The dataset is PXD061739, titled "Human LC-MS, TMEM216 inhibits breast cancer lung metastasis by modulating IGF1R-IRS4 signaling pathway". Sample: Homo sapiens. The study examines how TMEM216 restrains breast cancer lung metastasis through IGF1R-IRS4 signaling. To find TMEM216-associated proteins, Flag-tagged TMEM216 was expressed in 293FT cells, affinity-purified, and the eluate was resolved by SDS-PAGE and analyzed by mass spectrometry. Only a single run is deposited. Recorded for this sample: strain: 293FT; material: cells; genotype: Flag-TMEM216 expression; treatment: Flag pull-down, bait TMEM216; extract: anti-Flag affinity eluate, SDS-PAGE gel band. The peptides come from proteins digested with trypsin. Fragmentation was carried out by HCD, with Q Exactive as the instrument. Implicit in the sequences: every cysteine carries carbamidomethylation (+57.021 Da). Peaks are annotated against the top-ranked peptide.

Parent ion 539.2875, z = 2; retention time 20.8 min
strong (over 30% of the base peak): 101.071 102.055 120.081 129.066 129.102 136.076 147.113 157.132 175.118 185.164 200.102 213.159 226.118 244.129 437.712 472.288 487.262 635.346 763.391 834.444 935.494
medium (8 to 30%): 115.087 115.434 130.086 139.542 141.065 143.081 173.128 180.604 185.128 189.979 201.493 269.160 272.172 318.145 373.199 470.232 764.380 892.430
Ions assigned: 175.12 y1 | 272.17 y2 | 472.29 y4 | 635.35 y5 | 834.44 y7 | 935.49 y8 | 143.08 b2 | 244.13 b3 | 373.20 y6-H2O^2 | 226.12 b3-H2O | 115.09 a2 | 101.07 imm(Q) | 136.08 imm(Y)
Shortlist:
#1 AATAQYLSPR (confidence 99%)
Modifications: none
Molecular formula: C47H76N14O15
Monoisotopic mass: 1076.5615 Da
Mass error: -0.9 ppm
Cleavages seen: 6 of 9
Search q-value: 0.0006
Residues whose order the peaks leave open: A4-Q5, L7-S8